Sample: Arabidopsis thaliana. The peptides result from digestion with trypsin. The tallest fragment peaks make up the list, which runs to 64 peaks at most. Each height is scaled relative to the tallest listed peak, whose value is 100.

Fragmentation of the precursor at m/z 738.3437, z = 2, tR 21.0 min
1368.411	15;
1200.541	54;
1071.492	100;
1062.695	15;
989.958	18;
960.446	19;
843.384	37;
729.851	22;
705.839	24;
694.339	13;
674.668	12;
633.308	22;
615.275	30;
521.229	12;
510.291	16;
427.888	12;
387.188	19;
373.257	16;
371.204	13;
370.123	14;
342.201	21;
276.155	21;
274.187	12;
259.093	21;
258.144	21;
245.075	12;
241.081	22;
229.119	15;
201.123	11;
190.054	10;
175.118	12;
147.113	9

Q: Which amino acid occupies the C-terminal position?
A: It is lysine (K).

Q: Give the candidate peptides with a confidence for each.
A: RVDEDVELDEEK - almost certain, 99%

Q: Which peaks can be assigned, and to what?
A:
ion	m/z
y1	147.113
int VE-CO	201.123
int VE	229.119
int EE-H2O	241.081
int DE	245.075
y2-H2O	258.144
int EE	259.093
y2	276.155
int VEL	342.201
b3	371.204
y3-H2O	387.188
b5	615.275
y5	633.308
b7	843.384
b9	1071.492
b10	1200.541

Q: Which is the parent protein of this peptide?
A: DNA replication licensing factor MCM4 (MCM4, Q0WVF5), residues 411 to 422; number of other genes with the same peptide: 2.